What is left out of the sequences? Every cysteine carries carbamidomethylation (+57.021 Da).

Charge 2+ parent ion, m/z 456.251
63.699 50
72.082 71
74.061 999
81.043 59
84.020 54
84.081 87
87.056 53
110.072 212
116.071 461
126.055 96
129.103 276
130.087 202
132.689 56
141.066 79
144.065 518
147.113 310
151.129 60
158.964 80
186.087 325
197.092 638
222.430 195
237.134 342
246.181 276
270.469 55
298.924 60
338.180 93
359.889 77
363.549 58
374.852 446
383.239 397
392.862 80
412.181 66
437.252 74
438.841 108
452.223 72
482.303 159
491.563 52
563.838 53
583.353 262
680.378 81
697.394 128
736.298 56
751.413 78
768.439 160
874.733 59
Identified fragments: 147.11 y1 | 246.18 y2 | 383.24 y3 | 482.30 y4 | 583.35 y5 | 697.39 y6 | 768.44 y7 | 144.07 b1 | 129.10 y1-H2O | 130.09 y1-NH3 | 680.38 y6-NH3 | 751.41 y7-NH3 | 197.09 b2-H2O | 412.18 b4-H2O | 116.07 a1 | 186.09 AN internal | 237.13 VH internal | 338.18 TVH internal | 437.25 TVHV internal | 452.22 NTVH internal | 72.08 imm(V) | 74.06 imm(T) | 84.08 imm(K-NH3) | 87.06 imm(N) | 110.07 imm(H)
Suggested sequence: [Acetyl]-TANTVHVK (confidence 99%)
PTMs: acetylation on the N-terminus
Calculated monoisotopic mass: 910.4872 Da
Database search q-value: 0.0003
Source protein: RRM domain-containing protein (BJF96_g6630, A0A2J8E3J2)
Order not shown by the fragments: none

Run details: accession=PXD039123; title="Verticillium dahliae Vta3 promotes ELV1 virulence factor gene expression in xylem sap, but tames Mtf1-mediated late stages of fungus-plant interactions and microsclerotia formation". Sample from Verticillium dahliae JR2. Mycelium grown 5 days in potato dextrose medium; protein extraction, GFP-Trap agarose pull-down, chloroform-methanol extraction, trypsin digest with RapiGest, StageTip cleanup; nanoLC-MS/MS on Q Exactive HF (HCD), MaxQuant/Perseus label-free analysis. Conditions of this sample: strain: JR2; material: mycelium; medium: potato dextrose medium; time: 5 days growth; extract: GFP-Trap pull-down eluate. The digestion used trypsin. Recorded on Q Exactive HF. The software merged each recognised isotope cluster into one peak at charge 1.